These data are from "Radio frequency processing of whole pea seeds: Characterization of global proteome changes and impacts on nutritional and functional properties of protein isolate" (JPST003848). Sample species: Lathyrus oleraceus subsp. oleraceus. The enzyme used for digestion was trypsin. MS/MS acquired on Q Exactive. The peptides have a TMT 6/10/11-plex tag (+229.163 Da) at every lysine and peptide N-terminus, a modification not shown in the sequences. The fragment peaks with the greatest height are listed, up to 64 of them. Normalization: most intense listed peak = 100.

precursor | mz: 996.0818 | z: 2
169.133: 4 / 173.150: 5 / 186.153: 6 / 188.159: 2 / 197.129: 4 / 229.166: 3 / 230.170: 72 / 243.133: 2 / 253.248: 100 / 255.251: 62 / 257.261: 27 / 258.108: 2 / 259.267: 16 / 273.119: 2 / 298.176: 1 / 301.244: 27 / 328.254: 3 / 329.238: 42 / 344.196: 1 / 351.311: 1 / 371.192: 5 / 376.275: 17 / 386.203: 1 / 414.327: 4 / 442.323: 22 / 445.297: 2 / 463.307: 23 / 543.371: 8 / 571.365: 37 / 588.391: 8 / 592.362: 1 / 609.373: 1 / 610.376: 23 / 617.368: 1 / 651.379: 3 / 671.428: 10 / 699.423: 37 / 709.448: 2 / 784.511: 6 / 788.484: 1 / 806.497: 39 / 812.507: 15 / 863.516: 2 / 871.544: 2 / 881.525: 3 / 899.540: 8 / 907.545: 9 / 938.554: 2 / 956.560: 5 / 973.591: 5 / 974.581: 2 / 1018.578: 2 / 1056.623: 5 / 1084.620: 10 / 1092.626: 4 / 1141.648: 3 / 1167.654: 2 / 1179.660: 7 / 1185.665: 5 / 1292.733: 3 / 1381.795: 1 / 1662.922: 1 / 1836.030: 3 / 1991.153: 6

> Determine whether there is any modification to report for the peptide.
No, none to report.

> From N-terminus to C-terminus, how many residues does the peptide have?
Residue count: 14.

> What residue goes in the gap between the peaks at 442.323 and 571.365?
The residue mass of glutamate (E) is 129.043, which matches the gap of 129.042.

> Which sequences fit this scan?
VLEQLSGQTPVFSK
Estimated probability: 0.99

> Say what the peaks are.
230.170 -> tag ion | 329.238 -> b1 | 806.497 -> y5 | 571.365 -> b3 | 699.423 -> b4 | 301.244 -> a1 | 610.376 -> y3 | 463.307 -> y2 | 442.323 -> b2 | 376.275 -> y1 | 812.507 -> b5 | 1084.620 -> b8 | 671.428 -> a4 | 907.545 -> y6 | 543.371 -> a3 | 899.540 -> b6 | 1179.660 -> y9 | 1991.153 -> precursor | 784.511 -> a5 | 956.560 -> b7 | 1056.623 -> a8 | 1185.665 -> b9 | 371.192 -> int(LEQ) | 1092.626 -> y8 | 197.129 -> int(PV) | 169.133 -> int(PV-CO) | 414.327 -> a2 | 1292.733 -> y10 | 881.525 -> b6-H2O | 709.448 -> y4 | 1167.654 -> b9-H2O | 871.544 -> a6 | 938.554 -> b7-H2O | 445.297 -> y2-H2O | 1018.578 -> y7-NH3 | 243.133 -> int(LE) | 273.119 -> int(SGQ) | 258.108 -> int(EQ) | 344.196 -> int(PVF) | 788.484 -> y5-H2O | 386.203 -> int(QLSG) | 298.176 -> int(TPV) | 592.362 -> y3-H2O | 1662.922 -> y13 | 1381.795 -> b11